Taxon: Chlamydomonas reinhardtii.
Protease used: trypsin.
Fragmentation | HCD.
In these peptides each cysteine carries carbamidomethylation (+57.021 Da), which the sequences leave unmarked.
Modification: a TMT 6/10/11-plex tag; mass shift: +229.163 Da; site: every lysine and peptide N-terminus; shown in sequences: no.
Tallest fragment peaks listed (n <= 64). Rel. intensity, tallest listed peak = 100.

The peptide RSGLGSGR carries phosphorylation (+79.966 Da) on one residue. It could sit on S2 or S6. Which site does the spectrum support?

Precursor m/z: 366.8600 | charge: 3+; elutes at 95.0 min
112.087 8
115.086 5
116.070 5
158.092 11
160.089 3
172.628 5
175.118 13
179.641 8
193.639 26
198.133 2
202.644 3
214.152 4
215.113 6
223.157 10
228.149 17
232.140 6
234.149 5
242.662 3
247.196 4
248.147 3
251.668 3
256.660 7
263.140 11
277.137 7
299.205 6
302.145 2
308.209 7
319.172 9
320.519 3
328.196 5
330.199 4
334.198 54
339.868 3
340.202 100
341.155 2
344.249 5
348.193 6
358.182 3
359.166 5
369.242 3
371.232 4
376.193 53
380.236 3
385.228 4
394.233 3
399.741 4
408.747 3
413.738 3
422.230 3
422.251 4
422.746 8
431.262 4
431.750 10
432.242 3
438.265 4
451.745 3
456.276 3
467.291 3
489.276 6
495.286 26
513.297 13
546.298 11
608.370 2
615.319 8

y3 at 319.172, y4 at 376.193 and y6 at 546.298 can be matched with the modification on S2, but not with it on S6. The answer is S2, corresponding to RS(ph)GLGSGR.

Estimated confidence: 0.99
Annotation:
112.087	R-NH3 immonium
158.092	y1-NH3
160.089	y3++
175.118	y1
193.639	b1++
215.113	y2-NH3
228.149	b2-H3PO4++
232.140	y2
256.660	b3-H3PO4++
277.137	b2++
302.145	y3-NH3
319.172	y3
334.198	precursor-H3PO4+++
358.182	y4-H2O
359.166	y4-NH3
376.193	y4
385.228	b6-H3PO4++
413.738	b7-H3PO4++
489.276	y5
546.298	y6
615.319	y7-H3PO4